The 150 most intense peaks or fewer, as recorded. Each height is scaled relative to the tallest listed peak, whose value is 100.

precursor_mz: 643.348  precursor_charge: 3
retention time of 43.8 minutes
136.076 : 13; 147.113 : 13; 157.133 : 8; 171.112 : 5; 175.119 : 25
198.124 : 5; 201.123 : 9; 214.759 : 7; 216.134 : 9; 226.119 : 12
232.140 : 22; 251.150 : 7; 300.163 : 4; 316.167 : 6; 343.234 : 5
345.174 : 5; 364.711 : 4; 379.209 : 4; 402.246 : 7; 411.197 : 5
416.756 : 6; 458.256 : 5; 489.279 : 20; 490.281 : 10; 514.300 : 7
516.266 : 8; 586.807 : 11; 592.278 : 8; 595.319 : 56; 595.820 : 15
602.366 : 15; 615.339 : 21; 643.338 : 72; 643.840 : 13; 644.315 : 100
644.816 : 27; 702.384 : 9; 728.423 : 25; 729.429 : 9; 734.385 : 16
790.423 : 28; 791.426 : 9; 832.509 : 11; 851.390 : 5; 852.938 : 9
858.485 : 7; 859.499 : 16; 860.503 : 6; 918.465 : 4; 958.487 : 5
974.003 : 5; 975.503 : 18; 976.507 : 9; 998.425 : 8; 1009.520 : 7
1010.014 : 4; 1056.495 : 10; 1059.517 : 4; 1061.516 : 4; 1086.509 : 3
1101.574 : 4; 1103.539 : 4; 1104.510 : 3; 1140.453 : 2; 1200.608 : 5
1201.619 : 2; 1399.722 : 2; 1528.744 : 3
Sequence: IHQHVLPQGQGMLSGIGR, probability 99%
PTMs: none
Calculated mass: 1927.0210 Da
Intensity explained: 31%
Cleavages seen: 12 of 17
Source protein: Nuclear pore complex protein Nup133 (Nup133, Q8R0G9)
Residues: 239-256
Peaks accounted for: 175.119 -> y1, 232.140 -> y2, 251.150 -> b2, 364.711 -> b6++, 379.209 -> b3, 402.246 -> y4, 411.197 -> PQGQ internal, 489.279 -> y5, 490.281 -> y5 isotope, 516.266 -> b4, 602.366 -> y6, 615.339 -> b5, 728.423 -> b6, 729.429 -> b6 isotope, 790.423 -> y8, 791.426 -> y8 isotope, 958.487 -> y10-NH3, 975.503 -> y10, 976.507 -> y10 isotope, 1200.608 -> y12, 1201.619 -> y12 isotope

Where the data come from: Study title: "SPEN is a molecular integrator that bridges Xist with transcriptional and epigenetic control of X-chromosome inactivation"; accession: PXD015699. Sample source (organism): Mus musculus. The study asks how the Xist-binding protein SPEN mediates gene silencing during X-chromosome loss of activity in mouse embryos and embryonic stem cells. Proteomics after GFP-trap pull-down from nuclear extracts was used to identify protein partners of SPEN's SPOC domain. Cleaved with trypsin. The instrument was Q Exactive HF-X, and the fragmentation method was HCD.